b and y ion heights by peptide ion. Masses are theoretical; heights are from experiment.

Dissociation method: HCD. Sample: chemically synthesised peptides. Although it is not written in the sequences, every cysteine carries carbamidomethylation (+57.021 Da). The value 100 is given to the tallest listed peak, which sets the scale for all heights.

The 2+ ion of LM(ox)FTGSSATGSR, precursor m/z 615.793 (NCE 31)
175.119   6 <y1>
261.127   45 <b2>
319.172   4 <y3>
408.195   9 <b3>
420.220   5 <y4>
491.257   5 <y5>
509.243   4 <b4>
559.251   7 <y11 2+>
578.289   9 <y6>
665.321   9 <y7>
722.343   37 <y8>
823.390   41 <y9>
970.459   100 <y10>
1117.494   1 <y11>

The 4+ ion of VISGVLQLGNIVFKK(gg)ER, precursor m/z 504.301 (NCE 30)
175.119   6 <y1>
213.160   14 <b2>
300.192   2 <b3>
304.162   3 <y2>
337.701   1 <y4 2+>
357.213   19 <b4>
411.235   5 <y5 2+>
439.926   3 <y10 3+>
456.282   34 <b5>
460.769   10 <y6 2+>
517.311   7 <y7 2+>
546.299   9 <y3>
569.366   10 <b6>
574.333   11 <y8 2+>
602.844   99 <y9 2+>
659.385   100 <y10 2+>
674.394   11 <y4>
697.424   6 <b7>
723.415   25 <y11 2+>
779.957   19 <y12 2+>
821.463   27 <y5>
829.491   1 <y13 2+>
858.002   3 <y14 2+>
901.518   2 <y15 2+>
920.531   17 <y6>
1033.615   1 <y7>
1204.680   3 <y9>

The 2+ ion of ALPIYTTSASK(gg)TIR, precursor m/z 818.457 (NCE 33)
175.119   8 <y1>
185.128   7 <b2>
282.181   15 <b3>
288.203   2 <y2>
389.251   5 <y3>
395.265   4 <b4>
489.272   2 <y8 2+>
621.328   5 <y10 2+>
631.389   4 <y4>
718.421   18 <y5>
726.396   23 <y12 2+>
789.458   19 <y6>
876.490   38 <y7>
977.537   47 <y8>
1078.585   77 <y9>
1241.648   100 <y10>
1354.733   15 <y11>
1451.785   12 <y12>

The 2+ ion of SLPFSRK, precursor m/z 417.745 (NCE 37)
147.113   6 <y1>
201.123   10 <b2>
269.161   3 <y4 2+>
303.214   3 <y2>
317.687   50 <y5 2+>
374.229   1 <y6 2+>
390.246   37 <y3>
537.314   100 <y4>
634.367   96 <y5>

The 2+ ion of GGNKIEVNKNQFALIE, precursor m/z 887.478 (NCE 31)
148.060   13 <y1>
229.093   13 <b3>
261.145   40 <y2>
357.188   49 <b4>
374.229   4 <y3>
445.266   8 <y4>
470.272   100 <b5>
591.815   13 <b11 2+>
592.334   13 <y5>
599.315   70 <b6>
665.349   13 <b12 2+>
698.383   74 <b7>
700.868   49 <b13 2+>
757.410   81 <b14 2+>
812.426   21 <b8>
813.952   32 <b15 2+>
940.521   13 <b9>
962.531   6 <y8>
1054.564   11 <b10>
1076.573   13 <y9>
1175.642   9 <y10>
1182.623   13 <b11>
1304.684   17 <y11>
1329.691   11 <b12>
1400.728   11 <b13>
1417.769   8 <y12>
1513.812   8 <b14>

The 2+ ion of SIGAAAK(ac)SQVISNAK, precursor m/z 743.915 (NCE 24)
147.113   7 <y1>
201.123   14 <b2>
218.150   9 <y2>
258.145   22 <b3>
329.182   24 <b4>
332.193   12 <y3>
400.219   19 <b5>
419.225   63 <y4>
471.256   9 <b6>
508.790   6 <y9 2+>
532.309   31 <y5>
544.309   10 <y10 2+>
579.828   13 <y11 2+>
615.346   9 <y12 2+>
631.377   17 <y6>
635.344   2 <b13 2+>
641.362   20 <b7>
643.857   68 <y13 2+>
670.862   1 <b14 2+>
700.399   5 <y14 2+>
728.394   5 <b8>
759.436   21 <y7>
846.468   100 <y8>
856.452   4 <b9>
955.521   16 <b10>
1016.573   64 <y9>
1068.605   18 <b11>
1087.611   80 <y10>
1155.637   4 <b12>
1158.648   58 <y11>
1229.685   4 <y12>
1269.680   4 <b13>
1286.706   35 <y13>
1340.717   5 <b14>

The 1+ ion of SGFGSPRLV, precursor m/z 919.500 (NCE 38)
145.061   26 <b2>
231.170   19 <y2>
292.129   60 <b3>
349.151   40 <b4>
436.183   42 <b5>
484.324   100 <y4>
571.356   12 <y5>
628.378   12 <y6>
689.337   100 <b7>
802.421   23 <b8>
832.468   16 <y8>

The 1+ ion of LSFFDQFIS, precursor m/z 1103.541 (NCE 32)
201.123   59 <b2>
348.192   100 <b3>
495.260   35 <b4>
610.287   97 <b5>
738.346   97 <b6>
885.414   91 <b7>

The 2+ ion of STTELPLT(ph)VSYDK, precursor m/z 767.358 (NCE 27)
189.087   6 <b2>
290.135   4 <b3>
419.177   27 <b4>
501.731   7 <y8 2+>
512.235   22 <y4>
532.261   13 <b5>
558.273   7 <y9 2+>
611.304   6 <y5>
1002.454   100 <y8>
1115.538   19 <y9>
1345.629   4 <y11>

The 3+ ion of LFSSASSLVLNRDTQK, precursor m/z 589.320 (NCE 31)
147.113   6 <y1>
261.160   18 <b2>
275.171   2 <y2>
348.192   3 <b3>
376.219   7 <y3>
487.275   2 <y8 2+>
543.817   2 <y9 2+>
587.333   4 <y10 2+>
630.849   13 <y11 2+>
647.347   2 <y5>
666.367   11 <y12 2+>
709.884   17 <y13 2+>
746.394   2 <b14 2+>
753.400   100 <y14 2+>
761.390   9 <y6>
826.934   22 <y15 2+>
874.474   13 <y7>
973.543   10 <y8>
1086.627   4 <y9>
1173.659   4 <y10>
1260.691   3 <y11>

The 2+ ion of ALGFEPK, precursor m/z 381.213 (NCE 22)
185.128   32 <b2>
242.150   2 <b3>
244.166   25 <y2>
345.695   12 <y6 2+>
373.208   2 <y3>
520.277   4 <y4>
577.298   100 <y5>
690.382   5 <y6>